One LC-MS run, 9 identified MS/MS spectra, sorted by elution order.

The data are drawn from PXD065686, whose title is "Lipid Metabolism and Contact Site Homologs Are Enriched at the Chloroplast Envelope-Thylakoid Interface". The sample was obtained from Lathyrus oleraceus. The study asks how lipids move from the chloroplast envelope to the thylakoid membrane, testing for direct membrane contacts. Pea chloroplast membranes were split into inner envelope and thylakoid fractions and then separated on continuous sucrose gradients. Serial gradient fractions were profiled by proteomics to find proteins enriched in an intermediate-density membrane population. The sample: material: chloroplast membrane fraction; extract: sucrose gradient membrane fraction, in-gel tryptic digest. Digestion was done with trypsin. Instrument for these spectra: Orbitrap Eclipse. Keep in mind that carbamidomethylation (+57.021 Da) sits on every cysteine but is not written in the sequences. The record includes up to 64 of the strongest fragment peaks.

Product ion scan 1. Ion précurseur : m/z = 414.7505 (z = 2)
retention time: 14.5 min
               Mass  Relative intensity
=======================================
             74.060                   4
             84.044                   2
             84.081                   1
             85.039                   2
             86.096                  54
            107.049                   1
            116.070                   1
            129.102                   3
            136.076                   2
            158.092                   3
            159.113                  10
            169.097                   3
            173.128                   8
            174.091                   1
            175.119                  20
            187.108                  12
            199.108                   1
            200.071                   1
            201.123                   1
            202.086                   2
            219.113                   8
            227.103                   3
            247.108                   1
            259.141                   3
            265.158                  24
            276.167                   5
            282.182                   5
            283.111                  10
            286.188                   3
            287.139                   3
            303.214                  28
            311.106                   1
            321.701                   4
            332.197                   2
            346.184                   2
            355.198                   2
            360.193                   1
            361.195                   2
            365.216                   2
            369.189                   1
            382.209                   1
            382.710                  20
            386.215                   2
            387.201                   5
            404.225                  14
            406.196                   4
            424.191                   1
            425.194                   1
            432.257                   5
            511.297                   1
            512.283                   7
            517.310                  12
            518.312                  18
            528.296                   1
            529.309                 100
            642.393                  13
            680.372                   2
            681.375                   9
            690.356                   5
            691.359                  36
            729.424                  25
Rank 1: VSIPEKR
Estimated confidence: very strong
Modifications: none
Calculated monoisotopic mass: 827.4865 Da
Order taken from the database: none
Fragment assignments: 84.044 imm. E-18 | 84.081 imm. K-17 | 86.096 imm. L/I | 158.092 y1-17 | 159.113 a2 | 169.097 b2-18 | 173.128 SI-28 internal | 175.119 y1 | 187.108 b2 | 199.108 PE-28 internal | 201.123 SI internal | 227.103 PE internal | 265.158 y4^2 | 282.182 b3-18 | 286.188 y2-17 | 303.214 y2 | 321.701 y5^2 | 355.198 PEK internal | 365.216 y6^2 | 432.257 y3 | 511.297 y4-18 | 512.283 y4-17 | 529.309 y4 | 642.393 y5 | 729.424 y6

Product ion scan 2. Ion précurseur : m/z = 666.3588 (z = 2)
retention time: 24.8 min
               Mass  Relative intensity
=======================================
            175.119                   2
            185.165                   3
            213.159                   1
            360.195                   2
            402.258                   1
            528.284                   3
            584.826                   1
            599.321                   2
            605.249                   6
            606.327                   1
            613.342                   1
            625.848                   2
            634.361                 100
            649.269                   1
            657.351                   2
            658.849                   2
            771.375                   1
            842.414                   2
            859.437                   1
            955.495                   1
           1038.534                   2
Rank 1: VIM[Oxidation]LAQEEARR
Estimated confidence: strong
Modifications: oxidation on M3
Calculated monoisotopic mass: 1330.7027 Da
Order taken from the database: V1-I2, A5-E8, A9-R10
Fragment assignments: 175.119 y1 | 185.165 a2 | 213.159 b2 | 360.195 b3 | 402.258 y3 | 634.361 p-64^2 | 657.351 p-18^2 | 771.375 y6-17 | 842.414 y7-17 | 859.437 y7 | 955.495 y8-17

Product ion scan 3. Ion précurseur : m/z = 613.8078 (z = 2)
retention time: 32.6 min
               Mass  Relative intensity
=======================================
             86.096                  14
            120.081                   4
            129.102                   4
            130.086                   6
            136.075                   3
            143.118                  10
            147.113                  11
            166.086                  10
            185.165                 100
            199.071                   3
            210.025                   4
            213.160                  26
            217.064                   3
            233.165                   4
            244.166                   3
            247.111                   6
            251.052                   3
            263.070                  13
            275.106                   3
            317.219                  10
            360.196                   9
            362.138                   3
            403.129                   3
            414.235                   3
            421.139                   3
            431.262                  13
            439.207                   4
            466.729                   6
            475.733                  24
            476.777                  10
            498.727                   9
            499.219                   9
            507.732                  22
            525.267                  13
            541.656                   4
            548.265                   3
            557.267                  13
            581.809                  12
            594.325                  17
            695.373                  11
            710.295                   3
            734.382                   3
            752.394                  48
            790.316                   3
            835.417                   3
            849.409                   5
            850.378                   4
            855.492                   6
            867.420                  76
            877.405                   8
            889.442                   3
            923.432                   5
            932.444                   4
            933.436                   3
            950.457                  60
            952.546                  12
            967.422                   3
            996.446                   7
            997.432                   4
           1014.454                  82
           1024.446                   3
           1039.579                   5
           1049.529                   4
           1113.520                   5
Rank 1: LVM[Oxidation]DGTYNGIK
Estimated confidence: very strong
Modifications: oxidation on M3
Calculated monoisotopic mass: 1225.6013 Da
From protein: Cytochrome P450 monooxygenase 37 (KIW84_044339, A0A9D5AVA3)
Order taken from the database: none
Fragment assignments: 86.096 imm. L/I | 129.102 y1-18 | 130.086 y1-17 | 136.075 imm. Y | 147.113 y1 | 185.165 a2 | 213.160 b2 | 247.111 VM[Oxidation] internal | 263.070 M[Oxidation]D internal | 317.219 y3 | 360.196 b3 | 362.138 VM[Oxidation]D internal | 414.235 y4-17 | 421.139 M[Oxidation]DGT internal | 431.262 y4 | 475.733 y9-64^2 | 498.727 y9-18^2 | 499.219 y9-17^2 | 507.732 y9^2 | 525.267 y10-64^2 | 548.265 y10-18^2 | 557.267 y10^2 | 581.809 p-64^2 | 594.325 y5 | 695.373 y6 | 734.382 y7-18 | 752.394 y7 | 849.409 y8-18 | 867.420 y8 | 950.457 y9-64 | 967.422 b9 | 996.446 y9-18 | 997.432 y9-17 | 1014.454 y9 | 1049.529 y10-64 | 1113.520 y10

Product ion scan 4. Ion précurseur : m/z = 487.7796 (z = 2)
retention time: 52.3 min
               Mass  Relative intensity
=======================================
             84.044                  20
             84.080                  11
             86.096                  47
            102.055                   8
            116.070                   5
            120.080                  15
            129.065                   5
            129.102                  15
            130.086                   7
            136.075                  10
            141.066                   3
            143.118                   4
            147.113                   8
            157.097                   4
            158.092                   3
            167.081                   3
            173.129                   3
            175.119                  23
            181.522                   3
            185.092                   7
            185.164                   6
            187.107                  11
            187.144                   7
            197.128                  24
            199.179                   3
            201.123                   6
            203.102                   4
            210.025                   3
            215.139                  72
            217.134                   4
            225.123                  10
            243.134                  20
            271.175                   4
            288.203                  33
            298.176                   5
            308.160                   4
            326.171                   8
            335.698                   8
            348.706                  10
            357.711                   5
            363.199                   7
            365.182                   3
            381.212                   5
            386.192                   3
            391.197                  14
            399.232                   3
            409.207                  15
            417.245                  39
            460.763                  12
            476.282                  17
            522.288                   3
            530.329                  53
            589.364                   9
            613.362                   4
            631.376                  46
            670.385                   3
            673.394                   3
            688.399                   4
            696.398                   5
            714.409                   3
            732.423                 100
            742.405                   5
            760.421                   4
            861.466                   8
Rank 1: ELTTLEIR
Estimated confidence: very strong
Modifications: none
Calculated monoisotopic mass: 973.5444 Da
From protein: Transcription termination factor mterf5 (KIW84_014400, A0A9D5BMZ1)
Order taken from the database: E1-L2
Fragment assignments: 84.044 imm. E-18 | 86.096 imm. L/I | 102.055 a1 | 158.092 y1-17 | 175.119 y1 | 185.092 TT-18 internal | 203.102 TT internal | 215.139 a2 | 225.123 b2-18 | 243.134 b2 | 271.175 y2-17 | 288.203 y2 | 326.171 b3-18 | 357.711 y6-18^2 | 399.232 y3-18 | 417.245 y3 | 530.329 y4 | 613.362 y5-18 | 631.376 y5 | 714.409 y6-18 | 732.423 y6

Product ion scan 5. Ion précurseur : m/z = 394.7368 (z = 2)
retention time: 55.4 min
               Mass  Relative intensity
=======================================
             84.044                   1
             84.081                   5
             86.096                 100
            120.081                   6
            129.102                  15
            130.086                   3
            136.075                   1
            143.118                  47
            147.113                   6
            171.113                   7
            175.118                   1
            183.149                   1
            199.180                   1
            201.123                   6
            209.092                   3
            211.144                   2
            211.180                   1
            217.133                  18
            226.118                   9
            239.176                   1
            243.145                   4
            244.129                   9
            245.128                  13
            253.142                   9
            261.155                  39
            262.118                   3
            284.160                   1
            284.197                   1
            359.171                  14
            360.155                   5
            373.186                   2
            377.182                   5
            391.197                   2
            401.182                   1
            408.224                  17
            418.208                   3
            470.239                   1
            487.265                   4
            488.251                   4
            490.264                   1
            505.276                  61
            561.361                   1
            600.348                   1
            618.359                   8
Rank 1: GLIPFNK
Estimated confidence: very strong
Modifications: none
Calculated monoisotopic mass: 787.4592 Da
From protein: 3-deoxy-manno-octulosonate cytidylyltransferase (KIW84_056404, A0A9D5AMJ8)
Order taken from the database: G1-L2
Fragment assignments: 84.081 imm. K-17 | 86.096 imm. L/I | 120.081 imm. F | 129.102 y1-18 | 130.086 y1-17 | 143.118 a2 | 147.113 y1 | 171.113 b2 | 183.149 IP-28 internal | 211.144 IP internal | 217.133 PF-28 internal | 243.145 y2-18 | 244.129 y2-17 | 245.128 PF internal | 253.142 y4^2 | 261.155 y2 | 262.118 FN internal | 284.197 b3 | 359.171 PFN internal | 391.197 y3-17 | 408.224 y3 | 487.265 y4-18 | 488.251 y4-17 | 505.276 y4 | 618.359 y5

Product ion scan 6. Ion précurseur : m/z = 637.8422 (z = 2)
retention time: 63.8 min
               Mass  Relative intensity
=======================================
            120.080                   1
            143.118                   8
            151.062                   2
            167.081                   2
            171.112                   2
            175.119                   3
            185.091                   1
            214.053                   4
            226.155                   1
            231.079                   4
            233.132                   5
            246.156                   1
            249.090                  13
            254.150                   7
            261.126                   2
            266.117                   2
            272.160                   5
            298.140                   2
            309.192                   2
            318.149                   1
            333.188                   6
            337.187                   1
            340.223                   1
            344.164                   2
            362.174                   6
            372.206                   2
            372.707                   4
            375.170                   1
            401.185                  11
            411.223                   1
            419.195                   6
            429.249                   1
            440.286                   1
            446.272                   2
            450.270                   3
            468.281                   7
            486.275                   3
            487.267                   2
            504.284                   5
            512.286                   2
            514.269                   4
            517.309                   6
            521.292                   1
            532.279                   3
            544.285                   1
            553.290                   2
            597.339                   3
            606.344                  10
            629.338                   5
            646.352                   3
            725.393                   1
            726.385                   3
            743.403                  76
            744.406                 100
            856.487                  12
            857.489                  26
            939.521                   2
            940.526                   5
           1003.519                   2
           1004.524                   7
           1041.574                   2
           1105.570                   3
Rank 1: GLTM[Oxidation]LPEAISAR
Estimated confidence: very strong
Modifications: oxidation on M4
Calculated monoisotopic mass: 1273.6700 Da
From protein: Protoporphyrinogen oxidase (KIW84_064321, A0A9D5A5Z7)
Order taken from the database: G1-L2
Fragment assignments: 143.118 a2 | 171.112 b2 | 175.119 y1 | 231.079 TM[Oxidation]-18 internal | 233.132 M[Oxidation]L-28 internal | 246.156 y2 | 249.090 TM[Oxidation] internal | 254.150 b3-18 | 261.126 M[Oxidation]L internal | 272.160 b3 | 298.140 PEA internal | 333.188 y3 | 344.164 LTM[Oxidation]-18 internal | 362.174 LTM[Oxidation] internal | 372.206 y7^2 | 401.185 b4-18 | 411.223 LPEA internal | 419.195 b4 | 429.249 y4-17 | 446.272 y4 | 468.281 b5-64 | 504.284 a5 | 514.269 b5-18 | 517.309 y5 | 532.279 b5 | 629.338 b6 | 646.352 y6 | 725.393 y7-18 | 726.385 y7-17 | 743.403 y7 | 856.487 y8 | 939.521 y9-64 | 1003.519 y9

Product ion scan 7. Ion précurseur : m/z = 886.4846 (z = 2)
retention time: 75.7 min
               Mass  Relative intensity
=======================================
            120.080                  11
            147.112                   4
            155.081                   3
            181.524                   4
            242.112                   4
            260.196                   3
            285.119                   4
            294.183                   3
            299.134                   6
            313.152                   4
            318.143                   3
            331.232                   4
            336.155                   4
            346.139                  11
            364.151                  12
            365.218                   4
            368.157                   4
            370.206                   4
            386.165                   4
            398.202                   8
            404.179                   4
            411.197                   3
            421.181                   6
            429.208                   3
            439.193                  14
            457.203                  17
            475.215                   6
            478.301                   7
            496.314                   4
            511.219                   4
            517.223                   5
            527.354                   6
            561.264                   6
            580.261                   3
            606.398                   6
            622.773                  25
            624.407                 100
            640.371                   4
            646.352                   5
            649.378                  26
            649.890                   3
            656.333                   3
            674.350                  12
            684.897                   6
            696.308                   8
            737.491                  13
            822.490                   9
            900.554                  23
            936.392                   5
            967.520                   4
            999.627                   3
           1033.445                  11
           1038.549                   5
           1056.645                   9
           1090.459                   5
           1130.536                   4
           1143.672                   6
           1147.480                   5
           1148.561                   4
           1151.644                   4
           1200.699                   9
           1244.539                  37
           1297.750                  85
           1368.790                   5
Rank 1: ATSGSAPGSGVYLPPVALK
Estimated confidence: very strong
Modifications: none
Calculated monoisotopic mass: 1770.9516 Da
From protein: Uncharacterized protein (KIW84_066423, A0A9D5AB61)
Order taken from the database: A1-S5, P15-V16
Fragment assignments: 147.112 y1 | 155.081 b2-18 | 242.112 b3-18 | 260.196 y2 | 294.183 PPV internal | 299.134 b4-18 | 313.152 GSAP internal | 331.232 y3 | 365.218 PPVA internal | 386.165 b5-18 | 398.202 PGSGV internal | 404.179 b5 | 457.203 b6-18 | 475.215 b6 | 478.301 PPVAL internal | 527.354 y5 | 561.264 PGSGVY internal | 624.407 y6 | 640.371 y13-18^2 | 649.378 y13^2 | 684.897 y14^2 | 737.491 y7 | 900.554 y8 | 999.627 y9 | 1056.645 y10 | 1130.536 b13-18 | 1143.672 y11 | 1148.561 b13 | 1200.699 y12 | 1297.750 y13 | 1368.790 y14

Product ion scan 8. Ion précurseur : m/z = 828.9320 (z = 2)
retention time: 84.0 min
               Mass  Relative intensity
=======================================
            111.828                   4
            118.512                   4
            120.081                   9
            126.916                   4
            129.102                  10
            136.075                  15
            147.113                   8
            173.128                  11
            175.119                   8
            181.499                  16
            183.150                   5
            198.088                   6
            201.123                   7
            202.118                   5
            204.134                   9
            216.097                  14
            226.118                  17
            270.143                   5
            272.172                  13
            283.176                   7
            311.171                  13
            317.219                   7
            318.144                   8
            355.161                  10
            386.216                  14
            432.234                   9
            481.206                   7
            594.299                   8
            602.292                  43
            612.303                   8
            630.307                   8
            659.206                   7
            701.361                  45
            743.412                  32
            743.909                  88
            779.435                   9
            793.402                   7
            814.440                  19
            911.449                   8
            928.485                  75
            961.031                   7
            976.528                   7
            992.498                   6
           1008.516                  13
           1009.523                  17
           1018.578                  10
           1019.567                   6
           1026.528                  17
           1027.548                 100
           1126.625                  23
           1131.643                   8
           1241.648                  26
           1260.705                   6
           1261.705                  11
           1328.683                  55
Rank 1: GASISDVVNLVSENPR
Estimated confidence: very strong
Modifications: none
Calculated monoisotopic mass: 1655.8479 Da
From protein: mTERF protein (KIW84_014245, A0A9D5BML4)
Order taken from the database: G1-S3, S12-E13
Fragment assignments: 173.128 SI-28 internal | 175.119 y1 | 198.088 b3-18 | 201.123 SI internal | 216.097 b3 | 272.172 y2 | 311.171 b4-18 | 386.216 y3 | 602.292 y5 | 612.303 b7-18 | 630.307 b7 | 701.361 y6 | 814.440 y7 | 911.449 y8-17 | 928.485 y8 | 1009.523 y9-18 | 1027.548 y9 | 1126.625 y10 | 1241.648 y11 | 1328.683 y12

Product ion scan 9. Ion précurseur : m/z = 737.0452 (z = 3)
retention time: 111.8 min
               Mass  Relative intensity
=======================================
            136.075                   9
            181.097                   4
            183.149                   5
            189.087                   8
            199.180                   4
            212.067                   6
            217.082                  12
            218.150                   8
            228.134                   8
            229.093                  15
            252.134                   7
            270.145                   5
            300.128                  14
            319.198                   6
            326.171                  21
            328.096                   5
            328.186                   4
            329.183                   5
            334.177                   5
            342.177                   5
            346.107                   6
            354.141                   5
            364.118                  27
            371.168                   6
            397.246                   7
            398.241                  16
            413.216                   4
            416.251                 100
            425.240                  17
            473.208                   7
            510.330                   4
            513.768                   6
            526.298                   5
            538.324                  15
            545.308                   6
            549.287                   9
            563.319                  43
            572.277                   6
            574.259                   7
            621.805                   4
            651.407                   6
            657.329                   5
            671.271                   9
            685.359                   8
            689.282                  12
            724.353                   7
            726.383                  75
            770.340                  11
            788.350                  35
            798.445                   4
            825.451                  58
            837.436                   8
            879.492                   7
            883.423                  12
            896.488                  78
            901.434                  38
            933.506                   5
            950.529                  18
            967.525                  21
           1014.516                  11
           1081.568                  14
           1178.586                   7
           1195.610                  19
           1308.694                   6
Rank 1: SEM[Oxidation]PLDVLINNAAVYFPTAK
Estimated confidence: very strong
Modifications: oxidation on M3
Calculated monoisotopic mass: 2208.1137 Da
Order taken from the database: S1-E2, P4-L5, A19-K20
Fragment assignments: 136.075 imm. Y | 189.087 a2 | 217.082 b2 | 218.150 y2 | 228.134 IN internal | 229.093 NN internal | 252.134 PTA-18 internal | 270.145 PTA internal | 300.128 NNA internal | 319.198 y3 | 326.171 PLD internal | 328.186 LDV internal | 334.177 AVY internal | 342.177 INN internal | 346.107 b3-18 | 364.118 b3 | 371.168 NNAA internal | 398.241 y4-18 | 413.216 INNA internal | 416.251 y4 | 425.240 PLDV internal | 473.208 M[Oxidation]PLD internal | 538.324 PLDVL internal | 545.308 y5-18 | 563.319 y5 | 574.259 b5 | 651.407 PLDVLI internal | 671.271 b6-18 | 689.282 b6 | 724.353 b7-64 | 726.383 y6 | 770.340 b7-18 | 788.350 b7 | 825.451 y7 | 837.436 b8-64 | 883.423 b8-18 | 896.488 y8 | 901.434 b8 | 967.525 y9 | 1014.516 b9 | 1081.568 y10 | 1178.586 y11-17 | 1195.610 y11 | 1308.694 y12